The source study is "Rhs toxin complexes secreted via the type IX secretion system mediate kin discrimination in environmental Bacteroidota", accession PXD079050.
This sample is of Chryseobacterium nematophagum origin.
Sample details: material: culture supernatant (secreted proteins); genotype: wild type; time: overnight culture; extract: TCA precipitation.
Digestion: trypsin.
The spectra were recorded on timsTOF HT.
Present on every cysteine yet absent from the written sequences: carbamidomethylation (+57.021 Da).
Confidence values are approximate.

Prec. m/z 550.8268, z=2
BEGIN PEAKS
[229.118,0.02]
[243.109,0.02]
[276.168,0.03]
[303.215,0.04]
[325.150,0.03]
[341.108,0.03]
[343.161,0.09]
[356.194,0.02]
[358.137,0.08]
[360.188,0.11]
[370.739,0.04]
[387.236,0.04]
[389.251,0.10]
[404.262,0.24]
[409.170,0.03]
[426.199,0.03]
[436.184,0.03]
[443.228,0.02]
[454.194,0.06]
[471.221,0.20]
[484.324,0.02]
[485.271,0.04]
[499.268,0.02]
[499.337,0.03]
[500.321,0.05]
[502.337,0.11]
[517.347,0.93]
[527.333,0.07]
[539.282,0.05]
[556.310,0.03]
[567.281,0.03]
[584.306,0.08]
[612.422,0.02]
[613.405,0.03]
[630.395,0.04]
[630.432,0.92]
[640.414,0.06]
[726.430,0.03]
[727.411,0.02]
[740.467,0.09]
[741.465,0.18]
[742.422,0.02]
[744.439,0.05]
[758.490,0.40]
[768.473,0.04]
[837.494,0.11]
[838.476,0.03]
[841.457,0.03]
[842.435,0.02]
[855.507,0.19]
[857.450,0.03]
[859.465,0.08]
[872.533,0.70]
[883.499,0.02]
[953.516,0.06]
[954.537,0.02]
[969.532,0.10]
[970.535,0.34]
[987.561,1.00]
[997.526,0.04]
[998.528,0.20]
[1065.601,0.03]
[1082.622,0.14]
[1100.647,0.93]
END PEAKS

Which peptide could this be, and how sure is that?
IDNQIITRK
Reliability: 99%

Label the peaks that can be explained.
229.12 is b2+; 243.11 is internal-NQ; 303.22 is y2+; 325.15 is b3-H2O+; 343.16 is b3+; 356.19 is internal-NQI; 358.14 is internal-DNQ; 370.74 is y6-H2O++; 387.24 is y3-NH3+; 404.26 is y3+; 443.23 is a4+; 454.19 is b4-NH3+; 471.22 is b4+; 484.32 is internal-IITR; 499.34 is y4-H2O+; 500.32 is y4-NH3+; 517.35 is y4+; 556.31 is a5+; 567.28 is b5-NH3+; 584.31 is b5+; 612.42 is y5-H2O+; 613.41 is y5-NH3+; 630.43 is y5+; 741.47 is y6-NH3+; 758.49 is y6+; 855.51 is y7-NH3+; 872.53 is y7+; 954.54 is b8+; 970.54 is y8-NH3+; 987.56 is y8+; 1100.65 is prec+

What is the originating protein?
T9SS C-terminal target domain-containing protein (D1631_04930, A0A3M7TCW8), residues 795 to 803; number of other genes with the same peptide: 1.

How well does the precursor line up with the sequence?
Computed m/z 550.8248, giving +3.7 ppm error.

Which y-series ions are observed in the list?
y2, y3, y4, y5, y6, y7 and y8.

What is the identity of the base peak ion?
The peak at m/z 987.561 belongs to y8+, i.e. the last 8 residues (DNQIITRK), charge 1+.